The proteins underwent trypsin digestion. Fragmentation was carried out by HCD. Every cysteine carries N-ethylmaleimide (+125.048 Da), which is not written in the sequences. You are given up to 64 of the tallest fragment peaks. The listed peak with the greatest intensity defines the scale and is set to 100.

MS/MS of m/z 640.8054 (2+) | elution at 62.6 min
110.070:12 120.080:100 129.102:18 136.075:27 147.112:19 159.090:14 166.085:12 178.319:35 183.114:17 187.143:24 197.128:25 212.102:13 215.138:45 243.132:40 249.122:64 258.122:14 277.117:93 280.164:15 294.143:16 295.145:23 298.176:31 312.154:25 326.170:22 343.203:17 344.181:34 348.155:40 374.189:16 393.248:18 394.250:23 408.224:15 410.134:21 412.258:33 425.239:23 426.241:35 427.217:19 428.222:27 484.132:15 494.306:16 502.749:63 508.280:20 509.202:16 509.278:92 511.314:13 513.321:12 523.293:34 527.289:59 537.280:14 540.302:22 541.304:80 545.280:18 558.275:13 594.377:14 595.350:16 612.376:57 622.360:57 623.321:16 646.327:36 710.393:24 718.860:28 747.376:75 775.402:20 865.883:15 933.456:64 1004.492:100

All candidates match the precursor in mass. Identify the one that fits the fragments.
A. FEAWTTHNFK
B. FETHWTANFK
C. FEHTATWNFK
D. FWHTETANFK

Chosen: A (FEAWTTHNFK). Counting the matched b and y ions gives 11 for A, 5 for B, 5 for C and 2 for D.

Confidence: 99%
Ion assignments:
mz,ion
147.112,y(1)
408.224,y(3)
545.280,y(4)
646.327,y(5)
747.376,y(6)
374.189,y(6)^2+
933.456,y(7)
1004.492,y(8)
502.749,y(8)^2+
277.117,b(2)
348.155,b(3)
129.102,y(1)-H2O
249.122,a(2)
110.070,imm H
120.080,imm F
159.090,imm W